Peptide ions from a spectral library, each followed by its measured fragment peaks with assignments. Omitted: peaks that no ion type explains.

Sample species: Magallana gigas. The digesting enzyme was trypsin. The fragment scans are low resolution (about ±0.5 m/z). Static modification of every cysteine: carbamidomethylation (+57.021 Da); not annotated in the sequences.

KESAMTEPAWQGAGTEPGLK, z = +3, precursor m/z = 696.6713
414.33	20	y4
470.39	11	y10-H2O++
543.47	7	y5
566.27	15	b10++
572.50	10	y11++
621.25	100	b11-H2O++
630.48	42	b11++
644.30	7	y6
648.44	8	b6
656.56	28	y13++
659.13	14	b12++
683.38	12	y7-H2O
685.27	35	b13-H2O++
720.76	8	y14++
772.51	11	y8
773.57	16	b15++
777.45	20	b7
778.49	9	b7 13C
829.46	61	y9
830.63	17	y9 13C
837.79	16	b16++
945.46	15	b9
957.48	12	y10
Est. probability: 0.99

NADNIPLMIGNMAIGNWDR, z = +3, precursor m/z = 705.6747
476.22	10	y3
511.17	12	b5-NH3 or b10-H2O++
528.21	54	b5
529.27	9	b5 13C
567.30	9	y10++
590.27	25	y4
623.78	14	y11++
633.98	13	b12-H2O++
642.67	31	b12++
647.27	100	y5
648.27	24	y5 13C
678.58	44	b13++
689.38	13	y12++
735.11	52	b14++
760.32	47	y6
761.46	17	y6 13C
794.56	96	y14++
811.51	9	b16-H2O++
831.39	36	y7
832.53	13	y7 13C
869.47	18	b8
870.43	12	b8 13C
913.34	10	b17++
956.69	15	y17-H2O++
971.09	12	b18++
982.54	17	b9
1355.58	11	b13
Est. probability: 0.99

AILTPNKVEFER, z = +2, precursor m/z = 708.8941
399.42	6	b4
451.33	8	y3
509.89	34	y8++
551.51	9	y9-H2O++
560.52	33	y9++
563.33	8	y4-NH3
580.34	9	y4
608.07	26	y10-H2O++
616.85	18	y10++
673.49	19	y11++
679.45	15	y5
680.55	8	y5 13C
700.18	100	parent-H2O++
807.51	7	y6
966.58	7	b9
1018.58	69	y8
1019.57	35	y8 13C
1119.61	13	y9
1120.65	7	y9 13C
1232.73	9	y10
Est. probability: 0.99

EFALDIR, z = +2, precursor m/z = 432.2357
175.11	8	y1
259.16	4	b2-H2O
277.25	3	b2
288.26	28	y2
294.25	8	y5++
330.20	13	b3-H2O
403.28	98	y3
404.23	4	y3 13C
423.28	100	parent-H2O++
443.24	43	b4-H2O
516.39	59	y4
517.33	6	y4 13C
558.19	24	b5-H2O
576.24	8	b5
587.35	14	y5
671.34	12	b6-H2O
Est. probability: 0.98

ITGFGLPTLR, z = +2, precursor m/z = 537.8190
175.12	2	y1
187.15	5	a2
215.18	21	b2
254.22	6	b3-H2O
391.26	22	a4
419.21	19	b4
420.21	3	b4 13C
430.76	5	y8++
448.26	3	a5
458.36	6	b5-H2O
459.29	2	b5-H2O 13C
468.34	2	y4-H2O
476.33	14	b5
481.31	25	y9++
486.31	100	y4
487.25	17	y4 13C
528.76	39	parent-H2O++
561.30	9	a6
571.34	14	b6-H2O
589.27	43	b6
590.42	9	b6 13C
599.39	13	y5
656.40	73	y6
657.38	19	y6 13C
803.48	12	y7
804.53	5	y7 13C
860.48	95	y8
861.42	43	y8 13C
961.55	13	y9
962.54	5	y9 13C
Est. probability: 0.99